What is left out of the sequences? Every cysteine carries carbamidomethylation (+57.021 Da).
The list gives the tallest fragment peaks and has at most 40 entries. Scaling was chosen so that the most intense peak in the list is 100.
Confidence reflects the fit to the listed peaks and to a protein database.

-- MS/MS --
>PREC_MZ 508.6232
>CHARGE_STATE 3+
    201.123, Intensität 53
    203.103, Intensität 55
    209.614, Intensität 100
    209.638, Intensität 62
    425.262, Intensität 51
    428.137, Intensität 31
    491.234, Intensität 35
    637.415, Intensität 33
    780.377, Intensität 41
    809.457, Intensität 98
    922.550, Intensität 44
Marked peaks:
425.262 y3
637.415 y5
809.457 y7
922.550 y8
201.123 b2
203.103 internal-TT
First choice: SITTAQIGDLVLHR
Match confidence: good, 90%
Not ruled out: -
Mods: none
Chemical formula: C66H114N20O21
Intensity explained: 55%
Cleavages seen: 5 of 13
Source protein: Transcriptional repressor NrdR (nrdR, B1XJ17)
Position in protein: 102-115
Neutral mass: 1522.848 Da

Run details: Organisms in this study: Synechococcus sp. and Picosynechococcus sp. PCC 7002. The sample: strain: PCC 7002; material: cells; medium: A+ medium, 37 °C, continuous light; treatment: biotin-phenol 2.5 mM 30 min then H2O2 10 mM 1 min (APEX2 labelling); extract: streptavidin enrichment of biotinylated proteins, on-bead trypsin digest. Enzyme: trypsin. Data were collected on Q Exactive HF-X. Charge deconvolution was applied to those fragments whose charge was readable.